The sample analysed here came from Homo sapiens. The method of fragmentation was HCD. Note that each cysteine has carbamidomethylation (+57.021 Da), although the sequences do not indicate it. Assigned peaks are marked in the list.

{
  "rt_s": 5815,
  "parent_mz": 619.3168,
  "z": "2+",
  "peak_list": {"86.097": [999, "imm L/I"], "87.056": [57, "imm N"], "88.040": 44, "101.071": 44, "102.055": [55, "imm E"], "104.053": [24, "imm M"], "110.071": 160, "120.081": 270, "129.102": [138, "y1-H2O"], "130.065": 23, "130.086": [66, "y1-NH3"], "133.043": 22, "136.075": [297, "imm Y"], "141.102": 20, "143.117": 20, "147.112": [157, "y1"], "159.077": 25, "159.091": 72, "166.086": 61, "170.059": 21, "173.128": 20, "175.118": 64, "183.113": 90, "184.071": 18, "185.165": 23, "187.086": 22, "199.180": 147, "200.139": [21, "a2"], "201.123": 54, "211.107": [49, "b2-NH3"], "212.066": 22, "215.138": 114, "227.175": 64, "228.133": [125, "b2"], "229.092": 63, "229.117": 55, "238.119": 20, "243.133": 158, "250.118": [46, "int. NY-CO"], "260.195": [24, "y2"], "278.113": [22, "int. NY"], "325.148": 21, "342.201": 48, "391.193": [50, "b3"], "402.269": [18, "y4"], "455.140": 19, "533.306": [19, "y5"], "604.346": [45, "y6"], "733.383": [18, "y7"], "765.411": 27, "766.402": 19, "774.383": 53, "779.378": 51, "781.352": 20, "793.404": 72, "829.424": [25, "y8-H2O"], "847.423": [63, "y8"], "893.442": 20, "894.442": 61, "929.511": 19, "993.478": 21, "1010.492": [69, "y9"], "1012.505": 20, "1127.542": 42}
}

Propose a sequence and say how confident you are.
INYNEAMAAIK
P(correct): 0.99

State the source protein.
RNA-binding protein 12B (RBM12B, Q8IXT5), residues 974 to 984.

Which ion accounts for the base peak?
m/z 86.097 is identified as imm L/I, representing the immonium ion of leucine or isoleucine.